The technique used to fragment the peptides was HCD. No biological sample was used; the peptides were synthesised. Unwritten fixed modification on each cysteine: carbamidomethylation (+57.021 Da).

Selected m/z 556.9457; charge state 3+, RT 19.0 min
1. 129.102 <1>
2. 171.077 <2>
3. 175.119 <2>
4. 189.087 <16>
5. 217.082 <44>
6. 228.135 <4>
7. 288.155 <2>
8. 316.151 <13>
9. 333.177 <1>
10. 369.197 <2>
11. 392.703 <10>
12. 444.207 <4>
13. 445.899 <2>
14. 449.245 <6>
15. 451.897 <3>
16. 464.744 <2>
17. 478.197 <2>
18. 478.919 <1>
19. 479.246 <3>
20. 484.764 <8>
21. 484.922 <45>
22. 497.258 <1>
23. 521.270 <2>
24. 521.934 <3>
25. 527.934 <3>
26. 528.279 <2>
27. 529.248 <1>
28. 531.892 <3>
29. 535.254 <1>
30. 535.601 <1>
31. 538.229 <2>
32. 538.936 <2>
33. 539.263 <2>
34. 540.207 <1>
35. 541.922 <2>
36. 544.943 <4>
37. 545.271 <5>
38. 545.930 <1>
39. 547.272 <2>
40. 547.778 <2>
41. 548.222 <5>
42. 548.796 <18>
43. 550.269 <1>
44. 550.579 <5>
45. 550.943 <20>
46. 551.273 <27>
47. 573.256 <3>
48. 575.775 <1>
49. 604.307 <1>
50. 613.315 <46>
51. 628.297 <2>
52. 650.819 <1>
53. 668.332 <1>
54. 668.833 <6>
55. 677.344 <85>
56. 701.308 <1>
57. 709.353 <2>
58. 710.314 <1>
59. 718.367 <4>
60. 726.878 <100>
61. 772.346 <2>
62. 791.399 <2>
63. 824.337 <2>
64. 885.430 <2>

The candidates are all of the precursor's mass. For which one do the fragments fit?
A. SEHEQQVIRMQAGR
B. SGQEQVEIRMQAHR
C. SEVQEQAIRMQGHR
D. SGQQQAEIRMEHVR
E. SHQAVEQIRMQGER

Answer: C, SEVQEQAIRMQGHR. The number of matched b and y ions is 5 for A, 2 for B, 21 for C, 2 for D and 2 for E.

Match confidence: very high, 99%
Interpreted peaks: 175.119 y1; 189.087 a2; 217.082 b2; 228.135 int(VQ); 288.155 a3; 316.151 b3; 369.197 y3; 392.703 y6++; 444.207 b4; 449.245 y7++; 451.897 y11+++; 479.246 y4-H2O; 484.764 y8++; 484.922 y12+++; 497.258 y4; 521.270 b9++; 527.934 y13+++; 548.796 y9++; 550.943 p-H2O+++; 551.273 p-NH3+++; 573.256 b5; 604.307 y10-H2O++; 613.315 y10++; 628.297 y5; 650.819 b11++; 668.833 y11-NH3++; 677.344 y11++; 701.308 b6; 718.367 y12-NH3++; 726.878 y12++; 772.346 b7; 791.399 y13++; 885.430 b8